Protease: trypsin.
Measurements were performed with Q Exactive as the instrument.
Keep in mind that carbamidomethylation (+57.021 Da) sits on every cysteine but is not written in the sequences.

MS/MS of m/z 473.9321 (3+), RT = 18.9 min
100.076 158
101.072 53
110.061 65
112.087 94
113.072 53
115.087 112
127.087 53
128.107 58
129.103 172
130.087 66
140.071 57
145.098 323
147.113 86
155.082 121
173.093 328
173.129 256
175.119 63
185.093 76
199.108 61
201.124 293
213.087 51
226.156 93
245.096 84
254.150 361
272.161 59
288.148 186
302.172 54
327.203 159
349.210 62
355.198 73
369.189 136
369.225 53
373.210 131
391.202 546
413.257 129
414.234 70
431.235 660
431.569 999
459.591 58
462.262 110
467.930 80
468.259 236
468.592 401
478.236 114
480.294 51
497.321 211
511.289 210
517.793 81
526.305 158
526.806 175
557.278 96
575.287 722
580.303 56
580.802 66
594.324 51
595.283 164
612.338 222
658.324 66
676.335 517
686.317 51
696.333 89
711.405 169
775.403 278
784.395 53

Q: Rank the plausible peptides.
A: (pyro)-QTRPETARPRPK (99%)

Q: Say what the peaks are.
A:
imm(Q)	101.07
imm(R-NH3)	112.09
y1-H2O	129.10
y1-NH3	130.09
y1	147.11
a2	185.09
b2	213.09
y2-H2O	226.16
b3	369.19
y7 2+	413.26
precursor-H2O 3+	467.93
precursor-NH3 3+	468.26
precursor-NH3 3+ 13C	468.59
y4-NH3	480.29
y4	497.32
y9-NH3 2+	517.79
y9 2+	526.31
y9 2+ 13C	526.81
b10-NH3 2+	580.30
b10-NH3 2+ 13C	580.80
b5	595.28
b6	696.33

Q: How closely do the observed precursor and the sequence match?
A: theoretical_mz=473.9320; error=+0.2 ppm.